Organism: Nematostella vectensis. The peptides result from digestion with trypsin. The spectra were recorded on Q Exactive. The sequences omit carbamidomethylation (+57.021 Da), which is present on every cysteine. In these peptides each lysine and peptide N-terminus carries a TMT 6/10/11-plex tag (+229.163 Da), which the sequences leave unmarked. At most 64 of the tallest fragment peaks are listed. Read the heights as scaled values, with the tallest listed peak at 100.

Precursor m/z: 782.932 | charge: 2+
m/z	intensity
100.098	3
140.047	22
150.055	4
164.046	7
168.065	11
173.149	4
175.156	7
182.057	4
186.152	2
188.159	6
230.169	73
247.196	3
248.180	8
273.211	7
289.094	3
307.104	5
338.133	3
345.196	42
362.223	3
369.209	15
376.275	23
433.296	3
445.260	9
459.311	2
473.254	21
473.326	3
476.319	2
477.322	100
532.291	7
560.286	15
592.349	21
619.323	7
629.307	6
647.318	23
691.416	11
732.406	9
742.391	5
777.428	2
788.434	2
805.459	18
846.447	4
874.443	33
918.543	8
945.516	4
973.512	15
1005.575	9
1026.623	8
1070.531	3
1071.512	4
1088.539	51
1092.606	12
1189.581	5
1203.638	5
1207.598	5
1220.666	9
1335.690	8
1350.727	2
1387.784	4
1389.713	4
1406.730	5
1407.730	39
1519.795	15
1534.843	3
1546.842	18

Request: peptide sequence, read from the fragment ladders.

Precursor: m/z 782.932; charge: 2+; neutral mass: 1563.849 Da.

Starting from water plus a proton (19.018), the y series reads from the C-terminus:
y1 376.275: +357.257 = K(+229.16)
y2 477.322: +101.047 = T
y3 592.349: +115.027 = D
y4 691.416: +99.067 = V
y5 805.459: +114.043 = N
y6 918.543: +113.084 = L/I
y7 1005.575: +87.032 = S
y8 1092.606: +87.031 = S
y9 1220.666: +128.060 = Q
From the end of the y ladder to the whole peptide (MH+): 344.19 = D with the terminal +229.16

The b series goes from the N-terminus, and its starting value is a proton (1.007):
b1 345.196: +344.189 = D with the terminal +229.16
b2 473.254: +128.058 = Q
b3 560.286: +87.032 = S
b4 647.318: +87.032 = S
b6 874.443: +227.125 = a gap that may be A + R, or L/I + N, or Q + V (this step gives no order)
b7 973.512: +99.069 = V
b8 1088.539: +115.027 = D
b9 1189.581: +101.042 = T
Final b -> MH+ less water: 357.27 = K(+229.16)

With a calculated mass of 1563.851 Da, DQSSLNVDTK is the matched peptide. These steps cannot tell L from I.

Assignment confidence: 0.99
Matched peaks:
y2	477.322
whole tag	230.169
b8	1088.539
b1	345.196
b6	874.443
y1	376.275
b4	647.318
y3	592.349
b2	473.254
y5	805.459
b7	973.512
b3	560.286
y8	1092.606
y4	691.416
a2	445.260
y9	1220.666
y7	1005.575
y6	918.543
a4	619.323
a3	532.291
b4-H2O	629.307
b9	1189.581
y9-NH3	1203.638
b5-H2O	742.391
a7	945.516
b8-NH3	1071.512
a6	846.447
b8-H2O	1070.531
y5-NH3	788.434
y2-H2O	459.311